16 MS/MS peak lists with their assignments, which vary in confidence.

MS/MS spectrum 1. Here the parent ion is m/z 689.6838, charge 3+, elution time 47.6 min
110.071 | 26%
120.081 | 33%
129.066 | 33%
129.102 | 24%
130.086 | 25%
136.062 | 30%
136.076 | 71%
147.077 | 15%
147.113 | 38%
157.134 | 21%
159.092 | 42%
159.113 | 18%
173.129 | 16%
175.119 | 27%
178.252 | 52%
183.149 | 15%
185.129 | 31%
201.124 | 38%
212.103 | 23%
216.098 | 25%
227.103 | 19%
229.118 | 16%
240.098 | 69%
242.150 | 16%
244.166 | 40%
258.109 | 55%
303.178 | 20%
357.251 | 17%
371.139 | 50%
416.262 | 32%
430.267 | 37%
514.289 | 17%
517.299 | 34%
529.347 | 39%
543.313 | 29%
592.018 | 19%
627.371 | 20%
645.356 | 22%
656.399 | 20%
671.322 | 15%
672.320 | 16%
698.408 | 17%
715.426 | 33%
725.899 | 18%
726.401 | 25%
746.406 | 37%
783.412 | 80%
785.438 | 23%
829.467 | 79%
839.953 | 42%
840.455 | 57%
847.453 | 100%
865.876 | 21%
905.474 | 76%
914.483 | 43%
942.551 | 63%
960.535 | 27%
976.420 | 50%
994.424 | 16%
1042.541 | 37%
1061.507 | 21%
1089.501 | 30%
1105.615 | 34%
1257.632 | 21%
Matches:
- EQMIDLQNLLTTQSPSVK and a sodium ion in place of a proton (+21.982 Da), position not fixed by the fragments (confidence 90%)
Assigned peaks: 147.11 = y1; 430.27 = y4; 517.30 = y5; 645.36 = y6; 746.41 = y7; 847.45 = y8; 960.54 = y9; 783.41 = y14²⁺; 839.95 = y15²⁺; 905.47 = y16²⁺; 258.11 = b2; 994.42 = b8; 129.10 = y1-H2O; 130.09 = y1-NH3; 240.10 = b2-H2O; 371.14 = b3-H2O; 976.42 = b8-H2O; 1089.50 = b9-H2O; 840.46 = y15²⁺+i

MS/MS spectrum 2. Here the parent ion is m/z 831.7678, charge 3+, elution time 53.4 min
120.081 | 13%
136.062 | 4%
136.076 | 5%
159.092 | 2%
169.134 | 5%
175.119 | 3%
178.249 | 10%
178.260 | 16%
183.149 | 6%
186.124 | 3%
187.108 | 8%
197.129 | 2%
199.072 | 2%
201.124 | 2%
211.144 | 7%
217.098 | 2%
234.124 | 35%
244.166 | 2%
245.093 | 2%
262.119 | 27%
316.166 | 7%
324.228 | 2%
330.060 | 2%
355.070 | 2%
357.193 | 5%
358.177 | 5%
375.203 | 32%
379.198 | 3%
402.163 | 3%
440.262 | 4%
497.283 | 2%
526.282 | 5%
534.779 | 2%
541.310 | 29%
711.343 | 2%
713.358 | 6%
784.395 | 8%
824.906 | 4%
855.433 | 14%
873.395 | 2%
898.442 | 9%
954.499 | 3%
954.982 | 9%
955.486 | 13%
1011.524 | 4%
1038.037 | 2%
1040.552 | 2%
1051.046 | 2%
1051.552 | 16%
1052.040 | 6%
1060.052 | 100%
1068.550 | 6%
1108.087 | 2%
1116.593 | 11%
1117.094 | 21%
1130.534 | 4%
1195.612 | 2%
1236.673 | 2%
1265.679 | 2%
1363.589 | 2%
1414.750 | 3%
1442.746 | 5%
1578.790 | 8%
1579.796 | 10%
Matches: none found

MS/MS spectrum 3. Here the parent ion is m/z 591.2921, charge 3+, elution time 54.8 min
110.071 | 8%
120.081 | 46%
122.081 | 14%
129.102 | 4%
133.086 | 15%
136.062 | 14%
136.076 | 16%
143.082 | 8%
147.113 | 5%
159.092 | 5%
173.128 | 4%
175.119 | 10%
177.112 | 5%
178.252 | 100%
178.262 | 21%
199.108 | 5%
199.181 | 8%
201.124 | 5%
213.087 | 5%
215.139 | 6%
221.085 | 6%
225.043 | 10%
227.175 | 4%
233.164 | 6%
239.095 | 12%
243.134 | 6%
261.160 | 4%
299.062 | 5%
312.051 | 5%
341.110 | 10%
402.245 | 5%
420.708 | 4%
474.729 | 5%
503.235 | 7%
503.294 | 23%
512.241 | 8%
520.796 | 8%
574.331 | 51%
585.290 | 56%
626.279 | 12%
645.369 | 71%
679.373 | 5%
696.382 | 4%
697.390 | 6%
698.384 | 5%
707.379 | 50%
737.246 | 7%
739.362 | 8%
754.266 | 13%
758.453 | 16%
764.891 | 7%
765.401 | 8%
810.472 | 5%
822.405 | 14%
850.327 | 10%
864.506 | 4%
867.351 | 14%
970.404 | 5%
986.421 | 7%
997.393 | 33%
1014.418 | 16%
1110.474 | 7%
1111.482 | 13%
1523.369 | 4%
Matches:
- QDDPFELFIAATNIR and a sodium ion in place of a proton (+21.982 Da), position not fixed by the fragments (confidence 90%)
Assigned peaks: 175.12 = y1; 402.25 = y3; 503.29 = y4; 574.33 = y5; 645.37 = y6; 758.45 = y7; 696.38 = y12²⁺; 764.89 = y13²⁺; 822.41 = y14²⁺; 754.27 = b6; 867.35 = b7; 1014.42 = b8; 737.25 = b6-NH3; 850.33 = b7-NH3; 997.39 = b8-NH3; 1110.47 = b9-NH3; 986.42 = a8; 585.29 = precursor-H2O³⁺; 143.08 = internal-AA; 215.14 = internal-EL-CO; 233.16 = internal-LF-CO; 243.13 = internal-EL; 261.16 = internal-LF; 120.08 = immonium F

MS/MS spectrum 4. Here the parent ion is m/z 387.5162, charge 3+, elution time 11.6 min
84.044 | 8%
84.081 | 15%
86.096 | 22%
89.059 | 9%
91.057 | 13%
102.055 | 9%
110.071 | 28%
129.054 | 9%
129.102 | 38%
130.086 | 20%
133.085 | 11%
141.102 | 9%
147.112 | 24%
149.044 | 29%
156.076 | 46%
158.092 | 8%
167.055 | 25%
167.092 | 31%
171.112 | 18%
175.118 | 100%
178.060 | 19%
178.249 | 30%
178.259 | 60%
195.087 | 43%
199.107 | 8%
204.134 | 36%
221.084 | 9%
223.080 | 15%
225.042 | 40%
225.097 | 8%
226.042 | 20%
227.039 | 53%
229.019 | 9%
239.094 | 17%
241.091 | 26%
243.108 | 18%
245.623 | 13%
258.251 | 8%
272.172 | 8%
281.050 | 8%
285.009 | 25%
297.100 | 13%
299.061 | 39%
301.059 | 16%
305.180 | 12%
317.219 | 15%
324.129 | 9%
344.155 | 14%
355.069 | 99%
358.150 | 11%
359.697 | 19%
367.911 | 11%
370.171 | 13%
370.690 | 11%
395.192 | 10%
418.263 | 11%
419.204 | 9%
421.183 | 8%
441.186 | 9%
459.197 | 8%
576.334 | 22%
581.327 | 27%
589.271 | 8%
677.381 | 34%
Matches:
- ADHPPAEVTSH (confidence 85%)
Assigned peaks: 156.08 = y1; 243.11 = y2; 344.16 = y3; 419.20 = y8²⁺; 324.13 = b3; 421.18 = b4; 589.27 = b6; 225.10 = y2-H2O; 84.04 = immonium E-H2O; 102.06 = immonium E; 110.07 = immonium H

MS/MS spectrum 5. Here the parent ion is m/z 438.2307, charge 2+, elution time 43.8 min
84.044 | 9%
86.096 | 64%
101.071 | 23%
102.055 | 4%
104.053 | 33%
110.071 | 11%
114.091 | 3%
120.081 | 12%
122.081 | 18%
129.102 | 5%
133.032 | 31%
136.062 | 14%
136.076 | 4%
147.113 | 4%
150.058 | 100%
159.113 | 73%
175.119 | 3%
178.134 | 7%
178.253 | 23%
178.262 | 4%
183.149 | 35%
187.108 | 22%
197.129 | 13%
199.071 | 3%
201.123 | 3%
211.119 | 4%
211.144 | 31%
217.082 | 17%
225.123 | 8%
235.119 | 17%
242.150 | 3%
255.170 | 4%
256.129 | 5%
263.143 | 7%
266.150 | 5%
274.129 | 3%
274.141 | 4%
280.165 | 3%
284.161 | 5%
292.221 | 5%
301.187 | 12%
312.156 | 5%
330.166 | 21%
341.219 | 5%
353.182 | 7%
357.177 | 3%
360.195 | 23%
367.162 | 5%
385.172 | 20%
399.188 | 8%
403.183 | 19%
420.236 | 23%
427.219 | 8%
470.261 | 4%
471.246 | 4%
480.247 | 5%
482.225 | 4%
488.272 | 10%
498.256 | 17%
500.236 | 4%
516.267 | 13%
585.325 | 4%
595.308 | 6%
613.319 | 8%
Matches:
- SVSELPIM (confidence 99%)
Assigned peaks: 150.06 = y1; 263.14 = y2; 360.20 = y3; 187.11 = b2; 274.14 = b3; 403.18 = b4; 516.27 = b5; 613.32 = b6; 256.13 = b3-H2O; 385.17 = b4-H2O; 498.26 = b5-H2O; 595.31 = b6-H2O; 159.11 = a2; 488.27 = a5; 585.33 = a6; 183.15 = internal-LP-CO; 199.07 = internal-SE-H2O; 211.14 = internal-LP; 217.08 = internal-SE; 312.16 = internal-SEL-H2O; 330.17 = internal-SEL; 427.22 = internal-SELP; 84.04 = immonium E-H2O; 86.10 = immonium L/I; 102.06 = immonium E; 104.05 = immonium M

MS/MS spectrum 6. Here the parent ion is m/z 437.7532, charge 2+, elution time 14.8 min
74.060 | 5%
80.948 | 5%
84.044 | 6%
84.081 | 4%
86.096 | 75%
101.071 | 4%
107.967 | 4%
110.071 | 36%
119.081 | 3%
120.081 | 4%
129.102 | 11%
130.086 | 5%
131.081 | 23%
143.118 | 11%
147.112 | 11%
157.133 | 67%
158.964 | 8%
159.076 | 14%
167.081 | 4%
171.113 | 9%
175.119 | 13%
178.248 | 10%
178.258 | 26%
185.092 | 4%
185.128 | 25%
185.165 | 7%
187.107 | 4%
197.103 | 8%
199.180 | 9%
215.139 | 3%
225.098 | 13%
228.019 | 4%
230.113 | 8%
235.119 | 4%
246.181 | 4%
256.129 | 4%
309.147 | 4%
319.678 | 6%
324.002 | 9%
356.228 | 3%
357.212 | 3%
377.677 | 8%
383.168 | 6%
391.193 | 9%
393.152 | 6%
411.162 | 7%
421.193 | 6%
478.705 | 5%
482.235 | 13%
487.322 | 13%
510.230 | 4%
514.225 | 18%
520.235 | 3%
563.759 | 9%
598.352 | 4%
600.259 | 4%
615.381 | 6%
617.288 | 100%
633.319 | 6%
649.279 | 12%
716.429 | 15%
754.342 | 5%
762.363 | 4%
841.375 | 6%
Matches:
- SATQIQVK (confidence 85%)
Assigned peaks: 147.11 = y1; 246.18 = y2; 487.32 = y4; 615.38 = y5; 716.43 = y6; 159.08 = b2; 129.10 = y1-H2O; 130.09 = y1-NH3; 356.23 = y3-H2O; 357.21 = y3-NH3; 598.35 = y5-NH3; 131.08 = a2; 74.06 = immonium T; 84.04 = immonium Q-NH3; 84.08 = immonium K-NH3; 86.10 = immonium L/I; 101.07 = immonium Q

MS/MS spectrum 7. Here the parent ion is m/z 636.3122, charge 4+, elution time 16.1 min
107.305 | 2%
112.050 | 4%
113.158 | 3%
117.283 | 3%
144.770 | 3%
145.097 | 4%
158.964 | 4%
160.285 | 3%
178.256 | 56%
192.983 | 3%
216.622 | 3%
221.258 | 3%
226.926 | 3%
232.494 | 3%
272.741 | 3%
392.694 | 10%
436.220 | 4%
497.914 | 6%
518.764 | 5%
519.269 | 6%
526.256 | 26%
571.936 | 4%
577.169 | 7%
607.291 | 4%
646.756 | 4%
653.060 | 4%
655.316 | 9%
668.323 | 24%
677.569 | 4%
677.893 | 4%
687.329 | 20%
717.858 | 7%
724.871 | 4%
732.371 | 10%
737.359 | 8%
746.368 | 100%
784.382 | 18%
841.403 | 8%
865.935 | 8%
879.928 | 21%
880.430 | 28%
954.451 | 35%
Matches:
- GPRGETGPAGRP(ox)GEVGPP(ox)GPP(ox)GP(ox)AGEK (confidence 35%)
Assigned peaks: 687.33 = y7; 784.38 = y8; 392.69 = y8²⁺; 841.40 = y9; 954.45 = y10; 526.26 = y11²⁺; 655.32 = b7; 880.43 = b10; 518.76 = b11²⁺; 668.32 = b14²⁺; 717.86 = b15²⁺; 746.37 = b16²⁺; 497.91 = b16³⁺; 879.93 = b19²⁺; 737.36 = b24³⁺; 519.27 = b11²⁺+i

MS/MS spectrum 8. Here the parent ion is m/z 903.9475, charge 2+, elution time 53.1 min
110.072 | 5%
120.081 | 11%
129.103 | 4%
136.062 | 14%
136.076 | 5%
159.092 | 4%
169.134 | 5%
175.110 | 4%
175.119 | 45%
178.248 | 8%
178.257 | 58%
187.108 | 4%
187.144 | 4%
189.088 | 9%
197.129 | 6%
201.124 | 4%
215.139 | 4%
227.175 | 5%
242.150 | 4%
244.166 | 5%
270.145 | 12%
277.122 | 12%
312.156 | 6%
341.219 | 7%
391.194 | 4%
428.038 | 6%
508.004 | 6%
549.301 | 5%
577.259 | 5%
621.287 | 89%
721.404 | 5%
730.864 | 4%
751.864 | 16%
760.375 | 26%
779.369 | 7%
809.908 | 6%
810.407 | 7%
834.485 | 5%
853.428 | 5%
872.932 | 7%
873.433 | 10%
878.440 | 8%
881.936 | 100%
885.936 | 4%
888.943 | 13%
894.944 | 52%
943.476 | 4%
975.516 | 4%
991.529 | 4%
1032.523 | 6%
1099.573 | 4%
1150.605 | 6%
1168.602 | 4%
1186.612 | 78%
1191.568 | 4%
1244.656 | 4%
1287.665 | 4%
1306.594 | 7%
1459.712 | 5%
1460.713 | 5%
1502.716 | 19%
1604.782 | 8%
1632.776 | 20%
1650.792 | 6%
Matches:
- TSVPVDSFFSLLTSER plus a sodium ion in place of a proton (+21.982 Da), site not determined (confidence 40%)
Assigned peaks: 175.12 = y1; 391.19 = y3; 1099.57 = y9; 1186.61 = y10; 760.38 = y13²⁺; 809.91 = y14²⁺; 853.43 = y15²⁺; 189.09 = b2; 621.29 = b6; 1632.78 = b15; 1168.60 = y10-H2O; 1306.59 = y11-NH3; 1502.72 = y13-NH3; 751.86 = y13-NH3²⁺; 270.15 = b3-H2O; 1604.78 = a15; 894.94 = precursor-H2O²⁺; 169.13 = internal-VP-CO; 187.11 = internal-SV; 187.14 = internal-LT-CO; 197.13 = internal-VP; 201.12 = internal-SL; 215.14 = internal-LT; 227.18 = internal-LL; 120.08 = immonium F; 810.41 = y14²⁺+i

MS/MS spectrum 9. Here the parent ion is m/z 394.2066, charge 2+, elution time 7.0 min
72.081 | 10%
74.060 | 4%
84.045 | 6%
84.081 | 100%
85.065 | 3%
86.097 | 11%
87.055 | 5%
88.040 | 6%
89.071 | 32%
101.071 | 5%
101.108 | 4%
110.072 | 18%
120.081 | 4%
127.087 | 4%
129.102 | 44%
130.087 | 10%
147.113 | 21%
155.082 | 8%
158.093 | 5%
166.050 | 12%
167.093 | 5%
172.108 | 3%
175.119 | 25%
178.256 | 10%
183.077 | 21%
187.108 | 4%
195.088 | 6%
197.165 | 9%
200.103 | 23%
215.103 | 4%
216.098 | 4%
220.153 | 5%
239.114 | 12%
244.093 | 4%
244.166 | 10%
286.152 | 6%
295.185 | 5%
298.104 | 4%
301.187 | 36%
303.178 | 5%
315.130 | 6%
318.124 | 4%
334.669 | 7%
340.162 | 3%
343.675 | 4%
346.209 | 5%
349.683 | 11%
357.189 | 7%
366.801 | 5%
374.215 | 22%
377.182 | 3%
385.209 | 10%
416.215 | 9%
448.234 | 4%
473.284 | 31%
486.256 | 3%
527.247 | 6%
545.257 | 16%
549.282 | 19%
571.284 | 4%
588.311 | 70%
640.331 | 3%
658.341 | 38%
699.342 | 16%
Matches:
- AQDVAQR (confidence 99%)
Assigned peaks: 175.12 = y1; 303.18 = y2; 374.22 = y3; 473.28 = y4; 588.31 = y5; 200.10 = b2; 315.13 = b3; 158.09 = y1-NH3; 286.15 = y2-NH3; 357.19 = y3-NH3; 571.28 = y5-NH3; 699.34 = y6-NH3; 349.68 = y6-H2O²⁺; 183.08 = b2-NH3; 298.10 = b3-NH3; 172.11 = a2; 72.08 = immonium V; 84.05 = immonium Q-NH3; 88.04 = immonium D; 101.07 = immonium Q

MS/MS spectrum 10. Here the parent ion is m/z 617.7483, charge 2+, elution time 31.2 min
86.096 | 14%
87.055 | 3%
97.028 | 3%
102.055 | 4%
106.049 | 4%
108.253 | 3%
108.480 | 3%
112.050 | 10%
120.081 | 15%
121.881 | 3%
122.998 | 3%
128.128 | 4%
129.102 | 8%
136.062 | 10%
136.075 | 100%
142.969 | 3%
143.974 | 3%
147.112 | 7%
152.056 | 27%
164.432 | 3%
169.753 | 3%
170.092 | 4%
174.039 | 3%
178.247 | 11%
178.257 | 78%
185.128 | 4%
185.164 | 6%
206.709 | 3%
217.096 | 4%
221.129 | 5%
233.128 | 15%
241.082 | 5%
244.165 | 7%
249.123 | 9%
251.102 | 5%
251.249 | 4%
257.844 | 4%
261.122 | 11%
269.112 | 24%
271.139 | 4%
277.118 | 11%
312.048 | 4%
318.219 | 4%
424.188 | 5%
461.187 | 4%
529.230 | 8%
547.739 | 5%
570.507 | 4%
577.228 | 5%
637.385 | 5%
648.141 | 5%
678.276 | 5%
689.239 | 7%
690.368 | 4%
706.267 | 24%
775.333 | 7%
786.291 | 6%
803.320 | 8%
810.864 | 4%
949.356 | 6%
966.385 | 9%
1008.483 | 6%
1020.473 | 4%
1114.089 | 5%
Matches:
- FEEEGNPYYS (confidence 99%)
Assigned peaks: 106.05 = y1; 269.11 = y2; 529.23 = y4; 277.12 = b2; 706.27 = b6; 803.32 = b7; 966.39 = b8; 251.10 = y2-H2O; 689.24 = b6-NH3; 786.29 = b7-NH3; 949.36 = b8-NH3; 249.12 = a2; 678.28 = a6; 424.19 = internal-PYY; 87.06 = immonium N; 102.06 = immonium E; 120.08 = immonium F; 136.08 = immonium Y

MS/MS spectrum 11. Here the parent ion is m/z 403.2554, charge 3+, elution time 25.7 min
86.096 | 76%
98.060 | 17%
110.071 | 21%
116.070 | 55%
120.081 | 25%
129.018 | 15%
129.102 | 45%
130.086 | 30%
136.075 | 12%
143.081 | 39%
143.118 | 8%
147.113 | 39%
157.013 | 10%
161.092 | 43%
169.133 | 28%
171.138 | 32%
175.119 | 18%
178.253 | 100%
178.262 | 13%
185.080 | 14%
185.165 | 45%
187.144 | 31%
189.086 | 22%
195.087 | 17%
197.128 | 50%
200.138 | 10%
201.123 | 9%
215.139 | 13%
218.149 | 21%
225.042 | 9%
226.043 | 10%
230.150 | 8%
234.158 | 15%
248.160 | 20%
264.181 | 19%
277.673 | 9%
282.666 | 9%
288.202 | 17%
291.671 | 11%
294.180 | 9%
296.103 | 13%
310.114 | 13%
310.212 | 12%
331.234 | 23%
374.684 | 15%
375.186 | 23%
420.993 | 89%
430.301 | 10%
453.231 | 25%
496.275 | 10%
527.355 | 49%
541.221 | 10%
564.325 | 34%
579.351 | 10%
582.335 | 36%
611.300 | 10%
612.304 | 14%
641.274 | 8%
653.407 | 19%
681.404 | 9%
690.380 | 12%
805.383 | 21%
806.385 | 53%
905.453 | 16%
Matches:
- PRQLSVPVIAK (confidence 99%)
Assigned peaks: 147.11 = y1; 218.15 = y2; 331.23 = y3; 430.30 = y4; 527.36 = y5; 264.18 = y5²⁺; 582.34 = b5; 291.67 = b5²⁺; 681.40 = b6; 129.10 = y1-H2O; 130.09 = y1-NH3; 200.14 = y2-H2O; 201.12 = y2-NH3; 564.33 = b5-H2O; 282.67 = b5-H2O²⁺; 653.41 = a6; 310.21 = internal-PVI; 86.10 = immonium L/I

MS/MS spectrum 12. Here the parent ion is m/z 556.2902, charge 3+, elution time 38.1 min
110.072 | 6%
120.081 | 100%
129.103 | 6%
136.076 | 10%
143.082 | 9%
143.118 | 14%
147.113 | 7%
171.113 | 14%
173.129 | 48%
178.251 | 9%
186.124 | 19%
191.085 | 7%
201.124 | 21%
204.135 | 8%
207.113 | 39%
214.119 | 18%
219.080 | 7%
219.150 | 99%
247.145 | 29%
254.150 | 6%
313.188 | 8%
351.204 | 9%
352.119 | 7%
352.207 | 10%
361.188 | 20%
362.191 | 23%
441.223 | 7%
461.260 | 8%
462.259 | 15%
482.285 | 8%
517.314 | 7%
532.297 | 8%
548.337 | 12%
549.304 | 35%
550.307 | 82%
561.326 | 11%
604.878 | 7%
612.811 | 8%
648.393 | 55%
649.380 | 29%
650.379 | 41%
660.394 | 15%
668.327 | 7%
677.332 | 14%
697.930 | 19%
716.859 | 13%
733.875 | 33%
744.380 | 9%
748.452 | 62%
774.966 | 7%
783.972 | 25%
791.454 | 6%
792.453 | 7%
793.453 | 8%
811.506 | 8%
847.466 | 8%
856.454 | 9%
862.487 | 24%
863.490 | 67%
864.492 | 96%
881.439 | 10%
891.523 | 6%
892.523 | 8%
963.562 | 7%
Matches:
- SLLEETLHFDHAVR (confidence 80%)
Assigned peaks: 482.29 = y4; 744.38 = y6; 881.44 = y7; 441.22 = y7²⁺; 612.81 = y10²⁺; 677.33 = y11²⁺; 733.88 = y12²⁺; 201.12 = b2; 668.33 = y11-H2O²⁺; 173.13 = a2; 110.07 = immonium H; 120.08 = immonium F

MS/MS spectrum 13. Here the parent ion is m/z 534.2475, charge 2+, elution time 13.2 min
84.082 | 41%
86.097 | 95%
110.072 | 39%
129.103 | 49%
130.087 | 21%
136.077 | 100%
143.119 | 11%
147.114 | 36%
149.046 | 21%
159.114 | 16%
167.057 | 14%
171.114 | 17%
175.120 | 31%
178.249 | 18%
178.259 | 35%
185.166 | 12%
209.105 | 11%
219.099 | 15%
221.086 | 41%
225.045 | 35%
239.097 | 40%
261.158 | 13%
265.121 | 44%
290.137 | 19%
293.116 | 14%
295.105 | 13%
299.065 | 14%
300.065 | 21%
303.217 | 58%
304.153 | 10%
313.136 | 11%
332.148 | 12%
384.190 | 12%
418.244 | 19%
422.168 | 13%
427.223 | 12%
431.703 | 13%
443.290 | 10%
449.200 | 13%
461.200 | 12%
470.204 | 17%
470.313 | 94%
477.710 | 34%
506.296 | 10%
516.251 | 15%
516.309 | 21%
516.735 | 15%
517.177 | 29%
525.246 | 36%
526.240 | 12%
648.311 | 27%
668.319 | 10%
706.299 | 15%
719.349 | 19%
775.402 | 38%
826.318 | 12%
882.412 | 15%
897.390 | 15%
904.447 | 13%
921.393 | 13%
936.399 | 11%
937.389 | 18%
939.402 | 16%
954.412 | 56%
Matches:
- LGNDFHTNK + a sodium ion in place of a proton (+21.982 Da) (site open) (confidence 90%)
Assigned peaks: 147.11 = y1; 261.16 = y2; 897.39 = y7; 449.20 = y7²⁺; 954.41 = y8; 477.71 = y8²⁺; 171.11 = b2; 422.17 = b4; 706.30 = b6; 921.39 = b8; 461.20 = b8²⁺; 129.10 = y1-H2O; 130.09 = y1-NH3; 936.40 = y8-H2O; 937.39 = y8-NH3; 143.12 = a2; 525.25 = precursor-H2O²⁺; 84.08 = immonium K-NH3; 86.10 = immonium L/I; 110.07 = immonium H

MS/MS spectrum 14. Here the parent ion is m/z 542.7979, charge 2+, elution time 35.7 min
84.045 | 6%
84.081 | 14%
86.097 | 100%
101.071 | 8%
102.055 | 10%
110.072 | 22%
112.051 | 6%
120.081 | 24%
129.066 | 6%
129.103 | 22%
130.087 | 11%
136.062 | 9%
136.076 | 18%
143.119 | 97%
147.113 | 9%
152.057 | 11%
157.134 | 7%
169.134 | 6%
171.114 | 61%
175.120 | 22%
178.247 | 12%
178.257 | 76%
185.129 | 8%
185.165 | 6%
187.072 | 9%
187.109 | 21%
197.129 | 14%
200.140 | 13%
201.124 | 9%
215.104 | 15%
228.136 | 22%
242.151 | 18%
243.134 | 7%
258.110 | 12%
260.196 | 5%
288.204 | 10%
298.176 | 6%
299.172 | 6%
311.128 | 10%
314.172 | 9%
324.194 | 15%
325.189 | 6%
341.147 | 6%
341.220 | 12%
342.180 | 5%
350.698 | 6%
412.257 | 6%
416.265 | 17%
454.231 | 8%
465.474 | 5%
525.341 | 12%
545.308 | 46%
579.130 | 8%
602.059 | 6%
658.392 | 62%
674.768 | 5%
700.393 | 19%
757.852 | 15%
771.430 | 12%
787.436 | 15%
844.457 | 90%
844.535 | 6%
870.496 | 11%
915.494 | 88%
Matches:
- DVVAPDLDLK (confidence 70%)
Assigned peaks: 147.11 = y1; 260.20 = y2; 700.39 = y6; 350.70 = y6²⁺; 771.43 = y7; 870.50 = y8; 215.10 = b2; 314.17 = b3; 129.10 = y1-H2O; 130.09 = y1-NH3; 342.18 = y6-NH3²⁺; 187.11 = a2; 84.08 = immonium K-NH3; 86.10 = immonium L/I

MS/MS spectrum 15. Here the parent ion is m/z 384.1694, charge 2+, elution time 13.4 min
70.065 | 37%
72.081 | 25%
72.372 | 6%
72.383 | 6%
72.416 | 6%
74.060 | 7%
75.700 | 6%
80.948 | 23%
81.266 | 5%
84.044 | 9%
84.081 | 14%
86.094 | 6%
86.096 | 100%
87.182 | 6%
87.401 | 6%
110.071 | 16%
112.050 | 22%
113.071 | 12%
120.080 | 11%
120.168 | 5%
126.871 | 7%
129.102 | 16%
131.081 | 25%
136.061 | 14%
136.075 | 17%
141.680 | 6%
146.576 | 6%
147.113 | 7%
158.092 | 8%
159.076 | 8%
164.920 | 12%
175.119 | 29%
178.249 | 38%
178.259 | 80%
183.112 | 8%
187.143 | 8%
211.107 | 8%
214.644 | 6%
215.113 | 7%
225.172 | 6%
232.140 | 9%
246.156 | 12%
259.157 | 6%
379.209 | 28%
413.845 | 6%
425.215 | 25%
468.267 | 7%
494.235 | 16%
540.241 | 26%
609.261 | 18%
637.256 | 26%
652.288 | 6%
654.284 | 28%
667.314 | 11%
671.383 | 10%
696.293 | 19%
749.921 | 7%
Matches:
- ASDDFGR (confidence 99%)
Assigned peaks: 175.12 = y1; 232.14 = y2; 379.21 = y3; 494.24 = y4; 609.26 = y5; 696.29 = y6; 159.08 = b2; 158.09 = y1-NH3; 215.11 = y2-NH3; 131.08 = a2; 120.08 = immonium F

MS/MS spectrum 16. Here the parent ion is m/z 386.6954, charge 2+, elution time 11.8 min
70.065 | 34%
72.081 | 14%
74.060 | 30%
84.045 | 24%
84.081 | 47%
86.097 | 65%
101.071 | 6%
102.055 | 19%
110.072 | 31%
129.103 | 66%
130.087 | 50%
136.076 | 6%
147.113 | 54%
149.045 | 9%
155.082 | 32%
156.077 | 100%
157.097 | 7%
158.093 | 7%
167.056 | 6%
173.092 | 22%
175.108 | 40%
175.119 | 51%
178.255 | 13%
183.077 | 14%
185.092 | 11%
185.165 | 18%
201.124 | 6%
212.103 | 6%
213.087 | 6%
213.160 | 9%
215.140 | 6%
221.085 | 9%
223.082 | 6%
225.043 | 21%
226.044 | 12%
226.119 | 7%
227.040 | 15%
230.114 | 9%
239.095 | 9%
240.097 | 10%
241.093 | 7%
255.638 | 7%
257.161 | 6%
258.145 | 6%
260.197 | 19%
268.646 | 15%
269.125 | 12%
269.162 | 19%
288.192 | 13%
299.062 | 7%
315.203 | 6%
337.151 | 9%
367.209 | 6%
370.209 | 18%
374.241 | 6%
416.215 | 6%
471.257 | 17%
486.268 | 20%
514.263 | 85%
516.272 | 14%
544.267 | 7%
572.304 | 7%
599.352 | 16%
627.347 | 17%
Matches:
- EATTTLH (confidence 98%)
Assigned peaks: 156.08 = y1; 269.16 = y2; 370.21 = y3; 471.26 = y4; 572.30 = y5; 183.08 = b2-H2O; 102.06 = a1; 173.09 = a2; 74.06 = immonium T; 84.05 = immonium E-H2O; 86.10 = immonium L/I; 110.07 = immonium H

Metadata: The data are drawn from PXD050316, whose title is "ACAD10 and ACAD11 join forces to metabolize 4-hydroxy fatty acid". Species sampled: Homo sapiens. The peptides result from digestion with trypsin. The fragmentation method was HCD, and the measurements were made on Orbitrap Fusion Lumos.